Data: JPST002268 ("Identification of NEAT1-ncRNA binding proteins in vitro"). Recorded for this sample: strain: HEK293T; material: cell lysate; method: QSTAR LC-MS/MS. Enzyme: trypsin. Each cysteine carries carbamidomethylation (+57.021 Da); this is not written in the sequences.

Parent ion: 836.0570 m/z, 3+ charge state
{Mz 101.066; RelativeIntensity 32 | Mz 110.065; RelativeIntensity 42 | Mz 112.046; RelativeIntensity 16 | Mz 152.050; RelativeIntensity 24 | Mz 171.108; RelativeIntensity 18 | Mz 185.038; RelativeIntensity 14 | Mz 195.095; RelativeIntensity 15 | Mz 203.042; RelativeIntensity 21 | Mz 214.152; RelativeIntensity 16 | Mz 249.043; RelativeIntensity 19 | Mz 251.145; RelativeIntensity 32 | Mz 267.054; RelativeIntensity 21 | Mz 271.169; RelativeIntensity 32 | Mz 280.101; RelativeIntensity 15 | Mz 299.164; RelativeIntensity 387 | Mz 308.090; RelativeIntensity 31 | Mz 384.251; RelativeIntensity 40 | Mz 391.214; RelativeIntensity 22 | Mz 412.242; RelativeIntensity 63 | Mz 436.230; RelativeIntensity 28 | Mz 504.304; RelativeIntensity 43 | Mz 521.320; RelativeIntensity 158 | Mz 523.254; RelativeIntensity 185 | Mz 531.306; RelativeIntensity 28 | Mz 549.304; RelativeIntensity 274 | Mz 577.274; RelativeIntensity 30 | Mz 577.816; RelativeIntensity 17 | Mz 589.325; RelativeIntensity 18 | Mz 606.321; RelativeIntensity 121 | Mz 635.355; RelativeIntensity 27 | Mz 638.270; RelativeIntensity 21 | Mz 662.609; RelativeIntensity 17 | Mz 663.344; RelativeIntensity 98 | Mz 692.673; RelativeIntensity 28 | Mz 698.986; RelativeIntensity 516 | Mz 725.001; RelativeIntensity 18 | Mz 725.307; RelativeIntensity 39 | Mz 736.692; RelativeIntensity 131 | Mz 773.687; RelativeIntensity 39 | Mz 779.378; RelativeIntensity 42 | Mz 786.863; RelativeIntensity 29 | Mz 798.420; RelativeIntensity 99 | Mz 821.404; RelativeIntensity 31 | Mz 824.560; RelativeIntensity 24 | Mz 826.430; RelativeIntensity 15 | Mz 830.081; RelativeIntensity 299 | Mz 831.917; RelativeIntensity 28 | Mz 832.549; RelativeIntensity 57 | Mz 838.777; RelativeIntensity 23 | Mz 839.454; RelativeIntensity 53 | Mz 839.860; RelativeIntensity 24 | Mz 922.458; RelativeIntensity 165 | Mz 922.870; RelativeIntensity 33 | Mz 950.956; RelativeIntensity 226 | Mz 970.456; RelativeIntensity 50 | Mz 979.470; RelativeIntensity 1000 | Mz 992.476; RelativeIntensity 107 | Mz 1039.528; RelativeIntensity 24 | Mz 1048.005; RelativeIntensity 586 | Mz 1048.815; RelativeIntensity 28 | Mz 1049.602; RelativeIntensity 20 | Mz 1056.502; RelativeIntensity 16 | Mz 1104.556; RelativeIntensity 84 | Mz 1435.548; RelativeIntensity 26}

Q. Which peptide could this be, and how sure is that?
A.
* LGQLHGGPSSCSATGTNRSDQYGR (prob. 99%)

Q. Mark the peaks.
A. b(2) (171.108), internal LH (251.145), a(3) (271.169), b(3) (299.164), a(4) (384.251), b(4) (412.242), y(4) (523.254), b(5)-H2O (531.306), b(5) (549.304), y(10) 2+ (577.274), b(6)-NH3 (589.325), b(6) (606.321), a(7) (635.355), y(5) (638.270), b(7) (663.344), y(6) (725.307), y(14) 2+ (786.863), p-H2O 3+ (830.081), y(19)-H2O 2+ (970.456), b(20) 2+ (992.476), b(21)-NH3 2+ (1048.005), b(21) 2+ (1056.502)

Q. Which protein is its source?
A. Protease 1 (P15636, Achromobacter lyticus), residues 411 to 434.

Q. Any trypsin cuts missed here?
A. 1, C-terminal to R18.

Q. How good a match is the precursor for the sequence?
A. Error +3.1 ppm vs. calculated m/z 836.0544.

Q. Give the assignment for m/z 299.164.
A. The annotation at m/z 299.164 is b(3), which stands for the first 3 residues (LGQ), charge 1+.